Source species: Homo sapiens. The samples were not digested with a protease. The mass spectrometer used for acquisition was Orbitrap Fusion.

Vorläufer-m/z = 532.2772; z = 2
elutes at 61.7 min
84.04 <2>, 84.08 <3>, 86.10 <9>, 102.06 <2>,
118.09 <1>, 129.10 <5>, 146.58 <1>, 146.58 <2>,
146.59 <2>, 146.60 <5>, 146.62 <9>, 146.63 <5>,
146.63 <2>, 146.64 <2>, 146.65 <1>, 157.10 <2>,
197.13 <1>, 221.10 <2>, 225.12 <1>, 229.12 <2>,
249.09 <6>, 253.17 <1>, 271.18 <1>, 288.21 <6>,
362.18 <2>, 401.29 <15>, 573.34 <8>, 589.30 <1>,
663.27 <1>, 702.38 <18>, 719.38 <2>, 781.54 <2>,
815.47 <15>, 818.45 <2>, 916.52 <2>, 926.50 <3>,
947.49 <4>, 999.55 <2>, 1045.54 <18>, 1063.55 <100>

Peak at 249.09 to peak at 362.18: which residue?
The spacing comes out at 113.09. That corresponds to leucine or isoleucine (L/I), residue mass 113.08.

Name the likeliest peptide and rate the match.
{"M[+15.9949]TLEGDIRL": "99%"}

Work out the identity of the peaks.
prec 1063.55
y6 702.38
y7 815.47
y3 401.29
Imm-L/I 86.10
y5 573.34
y2 288.21
b2 249.09
Imm-E-H2O 84.04
y8 916.52
b3 362.18
a2 221.10
Imm-E 102.06
b6 663.27
y2-NH3 271.18

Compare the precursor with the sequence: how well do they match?
Referenced to the computed m/z of 532.2762, the error is +1.8 ppm.

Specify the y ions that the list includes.
y2, y3, y5, y6, y7 and y8.

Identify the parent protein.
Serine/threonine-protein kinase 10 (STK10, O94804), residues 165 to 173.